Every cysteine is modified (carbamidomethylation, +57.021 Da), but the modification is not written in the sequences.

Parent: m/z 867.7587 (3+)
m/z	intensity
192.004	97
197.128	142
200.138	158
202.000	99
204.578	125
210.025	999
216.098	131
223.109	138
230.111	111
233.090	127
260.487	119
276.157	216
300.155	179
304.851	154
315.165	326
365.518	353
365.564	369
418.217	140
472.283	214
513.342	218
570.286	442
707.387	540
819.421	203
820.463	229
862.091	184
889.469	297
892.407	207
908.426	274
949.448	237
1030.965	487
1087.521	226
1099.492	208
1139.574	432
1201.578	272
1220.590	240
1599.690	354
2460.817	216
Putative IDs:
  KADLLYNAIEESN[Deamidated]GFFRCPVEK (0.98)
Mods: deamidation on N13; Formula: C116H177N29O37S; Calculated mass: 2600.2581 Da; Intensity explained: 46%; Bond coverage: 11 of 21; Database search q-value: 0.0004; Residues whose order the peaks leave open: K1-A2, E10-N13, G14-C18, P19-V20, E21-K22
Peak labels: 276.157 is y2+ +EK, 472.283 is y4+ +PV, 1139.574 is y9+, 570.286 is y9++, 1599.690 is y13+, 892.407 is y15++ +AI, 949.448 is y16++ +N, 1030.965 is y17++ +Y, 1087.521 is y18++ +L, 1201.578 is y20++ +DL, 200.138 is b2+ +KA, 315.165 is b3+ +D, 889.469 is b8+, 862.091 is parent-NH3+++, 197.128 is int. PV, 300.155 is int. ADL

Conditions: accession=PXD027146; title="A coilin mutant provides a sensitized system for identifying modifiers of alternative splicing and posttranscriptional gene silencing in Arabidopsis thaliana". Taxonomy: Arabidopsis thaliana. Sample details: strain: Col-0; material: seedlings; time: 2 weeks old. Protease used: trypsin. The peptide ions were fragmented by HCD; the mass spectrometer was Q Exactive.